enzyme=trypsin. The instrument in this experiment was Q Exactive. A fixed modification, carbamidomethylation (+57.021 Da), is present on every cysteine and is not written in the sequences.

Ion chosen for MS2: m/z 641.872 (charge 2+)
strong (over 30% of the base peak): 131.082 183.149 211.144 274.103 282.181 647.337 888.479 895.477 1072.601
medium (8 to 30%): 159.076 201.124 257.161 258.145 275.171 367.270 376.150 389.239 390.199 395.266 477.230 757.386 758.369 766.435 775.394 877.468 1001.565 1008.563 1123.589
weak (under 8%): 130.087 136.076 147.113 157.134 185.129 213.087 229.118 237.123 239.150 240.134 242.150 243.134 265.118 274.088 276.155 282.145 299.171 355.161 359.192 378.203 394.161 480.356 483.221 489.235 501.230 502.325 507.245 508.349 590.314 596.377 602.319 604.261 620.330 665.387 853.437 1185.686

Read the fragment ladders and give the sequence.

In neutral form, the 2+ precursor at m/z 641.872 has a mass of 1281.729 Da.

y ladder, starting at 19.018 for water plus a proton, read from the C-terminus:
y1 147.113: +128.095 = K
y2 275.171: +128.058 = Q
y3 390.199: +115.028 = D
y4 477.230: +87.031 = S
y5 590.314: +113.084 = L/I
y6 647.337: +57.023 = G
y7 775.394: +128.057 = Q
y8 888.479: +113.085 = L/I
y9 1001.565: +113.086 = L/I
y10 1072.601: +71.036 = A
y11 1185.686: +113.085 = L/I
Spacing between the final y ion and MH+: 97.05 = P

From the N-terminus, the b series, with one proton (1.007) as its origin:
b2 211.144: +210.137 = a gap that could be L/I + P
b3 282.181: +71.037 = A
b4 395.266: +113.085 = L/I
b5 508.349: +113.083 = L/I

PIAILQGLSDQK matches; calculated mass 1281.729 Da. The steps do not tell L from I, so the letters chosen there are not shown by the ladders.

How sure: firm, 99%
Interpreted peaks: 130.087 [y1-NH3] | 147.113 [y1] | 157.134 [internal IA-CO] | 183.149 [a2] | 185.129 [internal IA] | 201.124 [internal LS] | 211.144 [b2] | 242.150 [internal LQ] | 257.161 [y2-H2O] | 258.145 [y2-NH3] | 275.171 [y2] | 282.181 [b3] | 299.171 [internal LQG] | 367.270 [a4] | 390.199 [y3] | 395.266 [b4] | 477.230 [y4] | 480.356 [a5] | 508.349 [b5] | 590.314 [y5] | 647.337 [y6] | 757.386 [y7-H2O] | 758.369 [y7-NH3] | 775.394 [y7] | 888.479 [y8] | 1001.565 [y9] | 1072.601 [y10] | 1185.686 [y11]